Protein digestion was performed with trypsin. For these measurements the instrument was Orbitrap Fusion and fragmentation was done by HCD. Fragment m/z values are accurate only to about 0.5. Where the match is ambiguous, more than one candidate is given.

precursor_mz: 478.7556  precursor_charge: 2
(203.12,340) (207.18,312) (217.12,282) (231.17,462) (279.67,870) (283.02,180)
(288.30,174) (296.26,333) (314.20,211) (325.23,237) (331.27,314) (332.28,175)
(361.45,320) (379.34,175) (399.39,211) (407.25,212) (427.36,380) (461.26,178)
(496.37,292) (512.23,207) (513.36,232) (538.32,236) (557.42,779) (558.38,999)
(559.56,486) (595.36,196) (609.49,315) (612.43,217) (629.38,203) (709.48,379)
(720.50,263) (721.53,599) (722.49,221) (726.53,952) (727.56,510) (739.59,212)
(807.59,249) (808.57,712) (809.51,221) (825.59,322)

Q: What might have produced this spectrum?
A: DDNGKPVVL (99%)

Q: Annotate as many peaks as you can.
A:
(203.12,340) [a2] (207.18,312) [?] (217.12,282) [?] (231.17,462) [b2 or y2] (279.67,870) [?] (283.02,180) [?]
(288.30,174) [?] (296.26,333) [?] (314.20,211) [?] (325.23,237) [?] (331.27,314) [?] (332.28,175) [?]
(361.45,320) [?] (379.34,175) [?] (399.39,211) [?] (407.25,212) [?] (427.36,380) [y4] (461.26,178) [?]
(496.37,292) [?] (512.23,207) [b5-H2O] (513.36,232) [b5-NH3] (538.32,236) [?] (557.42,779) [?] (558.38,999) [?]
(559.56,486) [?] (595.36,196) [y6-NH3] (609.49,315) [?] (612.43,217) [y6] (629.38,203) [?] (709.48,379) [?]
(720.50,263) [?] (721.53,599) [?] (722.49,221) [?] (726.53,952) [y7] (727.56,510) [y7 isotope] (739.59,212) [?]
(807.59,249) [b8-H2O] (808.57,712) [?] (809.51,221) [?] (825.59,322) [b8]

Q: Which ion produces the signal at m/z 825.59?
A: The peak at m/z 825.59 is the ion b8, which here means the first 8 residues (DDNGKPVV), charge 1+.